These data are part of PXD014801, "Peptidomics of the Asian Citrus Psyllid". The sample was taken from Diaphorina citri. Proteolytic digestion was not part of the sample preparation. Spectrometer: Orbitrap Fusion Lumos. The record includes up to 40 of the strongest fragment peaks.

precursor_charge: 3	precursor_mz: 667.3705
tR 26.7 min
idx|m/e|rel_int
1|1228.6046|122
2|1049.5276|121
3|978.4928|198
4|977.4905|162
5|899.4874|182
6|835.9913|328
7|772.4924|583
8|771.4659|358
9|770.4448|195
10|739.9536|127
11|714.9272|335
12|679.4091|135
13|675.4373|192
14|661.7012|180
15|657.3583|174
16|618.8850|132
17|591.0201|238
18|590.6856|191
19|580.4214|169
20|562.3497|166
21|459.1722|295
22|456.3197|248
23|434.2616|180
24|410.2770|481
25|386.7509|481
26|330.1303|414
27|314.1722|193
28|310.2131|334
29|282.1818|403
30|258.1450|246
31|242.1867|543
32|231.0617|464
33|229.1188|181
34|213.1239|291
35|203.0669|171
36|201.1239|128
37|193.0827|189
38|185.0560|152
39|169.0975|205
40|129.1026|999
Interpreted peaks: 193.08 y2 +SS | 434.26 y4 +KI | 562.35 y5 +K | 675.44 y6 +L | 772.49 y7 +P | 386.75 y7^2 | 679.41 y12^2 | 714.93 y13^2 +A | 771.47 y14^2 +L | 835.99 y15^2 +E | 590.69 y16^3 +V | 231.06 b2 +DD | 330.13 b3 +V | 459.17 b4 +E | 899.49 b8 | 1228.60 b11 +EAE | 203.07 a2 | 661.70 parent-NH3^3 | 201.12 int. IS | 229.12 int. VE | 242.19 int. LK | 258.15 int. KE | 314.17 int. ELA | 580.42 int. PLKKI | 591.02 y16^3+i
ID: DDVELAKKEAEPLKKISS
Reliability: 99%
Could also be: none
Monoisotopic mass: 1999.0837 Da | Precursor error: +3.0 ppm | Bonds covered: 11 of 17 | Order not fixed by the main ion series: E9-E11, K15-I16